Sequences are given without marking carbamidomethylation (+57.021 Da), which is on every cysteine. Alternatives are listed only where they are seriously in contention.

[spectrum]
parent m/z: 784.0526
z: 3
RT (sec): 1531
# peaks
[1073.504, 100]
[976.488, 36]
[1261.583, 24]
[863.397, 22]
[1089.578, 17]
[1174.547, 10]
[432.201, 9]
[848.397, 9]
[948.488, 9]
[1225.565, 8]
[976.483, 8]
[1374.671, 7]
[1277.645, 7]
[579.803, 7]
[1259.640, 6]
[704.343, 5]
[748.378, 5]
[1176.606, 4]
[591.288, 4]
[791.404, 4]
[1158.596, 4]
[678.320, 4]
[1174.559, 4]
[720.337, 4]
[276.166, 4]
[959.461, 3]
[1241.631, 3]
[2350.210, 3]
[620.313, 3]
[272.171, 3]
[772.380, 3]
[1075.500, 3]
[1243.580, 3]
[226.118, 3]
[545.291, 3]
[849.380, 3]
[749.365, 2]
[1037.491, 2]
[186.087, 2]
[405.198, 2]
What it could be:
1. NAPHSLQDIISTPQQEWETR 99%
Modifications: none; Formula: C101H156N30O35; Matched intensity: 77%; Backbone bonds with an ion: 12 of 19; Precursor neutral mass: 2349.136 Da; Residues the ladder does not order: N1-A2, P3-L6, P13-Q14, W17-E18, T19-R20
Peak assignments: {"276.166": "y2", "591.288": "y4", "720.337": "y5", "848.397": "y6", "1073.504": "y8", "1174.547": "y9", "1261.583": "y10", "1374.671": "y11", "186.087": "b2", "620.313": "b6", "748.378": "b7", "863.397": "b8", "432.201": "b8^2+", "976.483": "b9", "1089.578": "b10", "545.291": "b10^2+", "1176.606": "b11", "1277.645": "b12", "1243.580": "y10-H2O", "959.461": "b9-NH3", "1158.596": "b11-H2O", "579.803": "b11-H2O^2+", "1259.640": "b12-H2O", "948.488": "a9", "226.118": "internal-PQ", "678.320": "internal-PHSLQD"}

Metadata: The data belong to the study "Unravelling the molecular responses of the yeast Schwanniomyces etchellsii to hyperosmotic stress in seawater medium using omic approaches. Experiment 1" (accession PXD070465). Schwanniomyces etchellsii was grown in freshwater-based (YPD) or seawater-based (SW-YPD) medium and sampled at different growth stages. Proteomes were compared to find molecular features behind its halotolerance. Sample details: organism: Schwanniomyces etchellsii; strain: CECT 11406; material: yeast cells. Cleaved with trypsin. Acquired on TripleTOF 6600+.